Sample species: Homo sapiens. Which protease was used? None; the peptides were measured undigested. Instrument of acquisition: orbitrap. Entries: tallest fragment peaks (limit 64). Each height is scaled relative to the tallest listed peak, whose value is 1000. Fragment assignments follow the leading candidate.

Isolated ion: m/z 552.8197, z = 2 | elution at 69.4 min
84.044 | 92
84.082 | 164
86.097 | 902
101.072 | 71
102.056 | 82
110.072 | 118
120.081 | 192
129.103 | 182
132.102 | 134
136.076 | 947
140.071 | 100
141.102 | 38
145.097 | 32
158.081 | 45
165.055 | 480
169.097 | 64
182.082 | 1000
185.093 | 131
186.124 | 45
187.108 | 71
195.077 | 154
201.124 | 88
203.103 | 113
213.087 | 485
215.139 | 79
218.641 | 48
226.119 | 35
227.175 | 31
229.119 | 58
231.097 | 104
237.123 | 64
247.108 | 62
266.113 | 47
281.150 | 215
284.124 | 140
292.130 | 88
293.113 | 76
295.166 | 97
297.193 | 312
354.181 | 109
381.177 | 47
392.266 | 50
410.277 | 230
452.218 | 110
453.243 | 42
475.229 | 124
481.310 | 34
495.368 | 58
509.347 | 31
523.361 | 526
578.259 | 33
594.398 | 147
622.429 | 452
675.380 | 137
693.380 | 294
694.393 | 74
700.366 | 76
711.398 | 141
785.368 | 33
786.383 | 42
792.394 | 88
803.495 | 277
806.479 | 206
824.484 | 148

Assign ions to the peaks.
182.082: y1 +Y, 281.150: y2 +V, 803.495: y7, 231.097: b2 +ET, 711.398: b7, 824.484: b8 +I, 213.087: b2-H2O, 284.124: b3-H2O, 381.177: b4-H2O, 452.218: b5-H2O, 693.380: b7-H2O, 806.479: b8-H2O, 102.056: a1, 203.103: a2, 141.102: internal AP-CO, 169.097: internal AP, 227.175: internal LI, 297.193: internal PAK, 410.277: internal PAKL, 523.361: internal PAKLI, 622.429: internal PAKLIV, 84.044: immonium E-H2O, 84.082: immonium K-NH3, 86.097: immonium L/I, 136.076: immonium Y

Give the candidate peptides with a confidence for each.
ETAPAKLIVY
Estimated confidence: firm
Also possible: nothing close

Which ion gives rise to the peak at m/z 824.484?
Ion: b8. m/z: 824.484. Corresponds to the first 8 residues (ETAPAKLI), charge 1+.

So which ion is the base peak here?
m/z 182.082 is assigned as y1, that is, the last residue (Y), charge 1+.

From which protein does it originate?
Thiamine-triphosphatase (THTPA, Q9BU02), residues 188 to 197.

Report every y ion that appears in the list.
y1, y2 and y7.